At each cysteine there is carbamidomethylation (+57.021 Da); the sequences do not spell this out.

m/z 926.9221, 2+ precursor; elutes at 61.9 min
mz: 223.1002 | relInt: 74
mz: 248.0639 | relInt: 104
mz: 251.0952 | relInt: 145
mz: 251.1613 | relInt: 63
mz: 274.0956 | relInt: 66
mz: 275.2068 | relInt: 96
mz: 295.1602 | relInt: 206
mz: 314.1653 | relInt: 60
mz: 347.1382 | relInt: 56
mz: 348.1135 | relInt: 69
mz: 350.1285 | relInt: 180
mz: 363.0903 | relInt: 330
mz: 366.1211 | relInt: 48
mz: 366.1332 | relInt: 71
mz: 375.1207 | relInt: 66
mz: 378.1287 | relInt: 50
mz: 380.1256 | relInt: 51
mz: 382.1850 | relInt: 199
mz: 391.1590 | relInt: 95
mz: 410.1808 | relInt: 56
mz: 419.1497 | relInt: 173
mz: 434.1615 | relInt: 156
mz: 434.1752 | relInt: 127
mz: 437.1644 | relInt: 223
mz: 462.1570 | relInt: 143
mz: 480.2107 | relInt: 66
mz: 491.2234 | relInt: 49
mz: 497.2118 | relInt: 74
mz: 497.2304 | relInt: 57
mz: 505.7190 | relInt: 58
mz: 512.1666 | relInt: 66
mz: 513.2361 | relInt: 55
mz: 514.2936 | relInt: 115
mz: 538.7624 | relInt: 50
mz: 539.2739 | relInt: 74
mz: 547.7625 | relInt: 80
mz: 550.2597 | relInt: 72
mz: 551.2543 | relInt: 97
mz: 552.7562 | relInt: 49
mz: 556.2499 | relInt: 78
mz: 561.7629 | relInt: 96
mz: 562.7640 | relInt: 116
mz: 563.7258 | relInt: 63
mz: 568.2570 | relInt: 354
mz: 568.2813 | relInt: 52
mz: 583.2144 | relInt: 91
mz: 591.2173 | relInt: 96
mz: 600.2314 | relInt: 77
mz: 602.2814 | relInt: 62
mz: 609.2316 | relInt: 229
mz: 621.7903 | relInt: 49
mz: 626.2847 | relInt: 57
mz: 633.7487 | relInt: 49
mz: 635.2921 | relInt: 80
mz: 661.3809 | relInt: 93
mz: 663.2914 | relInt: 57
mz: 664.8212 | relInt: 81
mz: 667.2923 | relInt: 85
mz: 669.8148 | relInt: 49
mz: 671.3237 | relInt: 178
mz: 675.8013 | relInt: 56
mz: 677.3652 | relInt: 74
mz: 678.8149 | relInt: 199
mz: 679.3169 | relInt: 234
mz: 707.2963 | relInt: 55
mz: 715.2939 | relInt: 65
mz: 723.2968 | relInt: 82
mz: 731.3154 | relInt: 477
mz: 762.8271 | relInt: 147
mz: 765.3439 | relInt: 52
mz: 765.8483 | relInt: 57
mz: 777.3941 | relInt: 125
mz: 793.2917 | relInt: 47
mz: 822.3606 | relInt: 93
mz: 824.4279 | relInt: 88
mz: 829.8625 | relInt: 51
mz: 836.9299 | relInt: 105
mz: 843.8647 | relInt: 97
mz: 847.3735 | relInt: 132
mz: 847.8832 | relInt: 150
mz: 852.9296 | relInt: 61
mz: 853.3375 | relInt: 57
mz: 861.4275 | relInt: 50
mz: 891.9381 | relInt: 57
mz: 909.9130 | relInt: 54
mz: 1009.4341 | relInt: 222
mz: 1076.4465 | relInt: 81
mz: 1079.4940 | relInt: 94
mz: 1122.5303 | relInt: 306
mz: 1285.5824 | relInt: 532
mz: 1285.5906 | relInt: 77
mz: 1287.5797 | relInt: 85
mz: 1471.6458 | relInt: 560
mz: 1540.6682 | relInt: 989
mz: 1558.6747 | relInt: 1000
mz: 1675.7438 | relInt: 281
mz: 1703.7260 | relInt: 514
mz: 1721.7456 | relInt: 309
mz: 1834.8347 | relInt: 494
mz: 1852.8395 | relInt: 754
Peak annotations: b2 at 248.0639; y2 at 295.1602; b3 at 363.0903; internal YADS at 437.1644; b4 at 462.1570; y4 at 497.2304; y5-H2O at 550.2597; b10-H2O²⁺ at 552.7562; b10²⁺ at 561.7629; y5 at 568.2570; b5-H2O at 591.2173; b5 at 609.2316; b12-H2O²⁺ at 669.8148; b12²⁺ at 678.8149; b12²⁺ isotope at 679.3169; y6 at 731.3154; b9 at 1009.4341; b10 at 1122.5303; b11 at 1285.5906; b13 at 1471.6458; b14-H2O at 1540.6682; b14 at 1558.6747; b15-H2O at 1703.7260; b15 at 1721.7456; precursor at 1852.8395
Best match: SCDVFKGNTLYADSYL
How sure: confident
Other contenders: -
Formula: C82H121N19O28S; Mass error: -2.8 ppm; Share of listed intensity explained: 51%; Backbone bonds with an ion: 11 of 15; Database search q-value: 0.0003; Measured neutral mass: 1851.830 Da; Cleavage: one end was not made by the enzyme; Residues whose order the peaks leave open: S1-C2, K6-T9

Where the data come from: The digestion used trypsin.